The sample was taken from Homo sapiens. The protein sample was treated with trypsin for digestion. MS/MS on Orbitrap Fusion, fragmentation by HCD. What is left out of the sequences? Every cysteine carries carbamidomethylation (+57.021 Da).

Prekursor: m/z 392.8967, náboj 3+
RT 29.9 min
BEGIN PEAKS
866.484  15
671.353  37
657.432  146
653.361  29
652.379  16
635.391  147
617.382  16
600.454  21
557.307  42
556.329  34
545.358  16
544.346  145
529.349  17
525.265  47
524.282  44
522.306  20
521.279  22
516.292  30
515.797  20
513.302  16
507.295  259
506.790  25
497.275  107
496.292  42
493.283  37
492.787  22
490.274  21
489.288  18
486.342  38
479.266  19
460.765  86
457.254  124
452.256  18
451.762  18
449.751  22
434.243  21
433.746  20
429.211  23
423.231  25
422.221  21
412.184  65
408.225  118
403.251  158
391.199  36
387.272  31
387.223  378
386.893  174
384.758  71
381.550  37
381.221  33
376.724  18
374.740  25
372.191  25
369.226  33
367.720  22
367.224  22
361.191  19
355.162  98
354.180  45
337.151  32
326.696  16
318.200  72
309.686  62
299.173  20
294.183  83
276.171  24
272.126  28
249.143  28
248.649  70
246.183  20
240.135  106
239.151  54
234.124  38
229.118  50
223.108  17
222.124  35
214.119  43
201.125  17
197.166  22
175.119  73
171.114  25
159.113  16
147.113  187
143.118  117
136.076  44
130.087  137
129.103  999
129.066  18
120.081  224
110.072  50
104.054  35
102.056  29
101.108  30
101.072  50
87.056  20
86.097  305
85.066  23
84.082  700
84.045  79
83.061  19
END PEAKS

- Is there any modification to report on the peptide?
  Yes, it bears deamidation on N3.

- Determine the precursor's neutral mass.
  Taking the proton mass 1.00728 off the m/z and then multiplying by 3 gives 1175.668 Da.

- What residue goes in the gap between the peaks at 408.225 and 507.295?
  gap=99.070; residue=valine (V); residue mass=99.068

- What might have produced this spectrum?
  QKN(deam)GIKVNFK
Estimated confidence: 99%
Also possible: none

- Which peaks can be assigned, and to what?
  147.113 is y1, 294.183 is y2, 408.225 is y3, 507.295 is y4, 635.391 is y5, 318.200 is y5 2+, 374.740 is y6 2+, 403.251 is y7 2+, 460.765 is y8 2+, 372.191 is b3, 429.211 is b4, 515.797 is b9 2+, 129.103 is y1-H2O, 130.087 is y1-NH3, 276.171 is y2-H2O, 391.199 is y3-NH3, 489.288 is y4-H2O, 490.274 is y4-NH3, 309.686 is y5-NH3 2+, 452.256 is y8-NH3 2+, 239.151 is b2-H2O, 240.135 is b2-NH3, 354.180 is b3-H2O, 355.162 is b3-NH3, 412.184 is b4-NH3, 524.282 is b5-H2O, 525.265 is b5-NH3, 652.379 is b6-H2O, 653.361 is b6-NH3, 326.696 is b6-H2O 2+, 376.724 is b7-NH3 2+, 866.484 is b8-NH3, 433.746 is b8-NH3 2+, 506.790 is b9-H2O 2+, 101.072 is a1, 386.893 is precursor-H2O 3+, 387.223 is precursor-NH3 3+, 143.118 is internal GI-CO, 171.114 is internal GI, 214.119 is internal VN, 361.191 is internal VNF, 84.045 is immonium Q-NH3, 84.082 is immonium K-NH3, 86.097 is immonium L/I, 87.056 is immonium N, 101.108 is immonium K, 120.081 is immonium F, 434.243 is b8-NH3 2+ M+1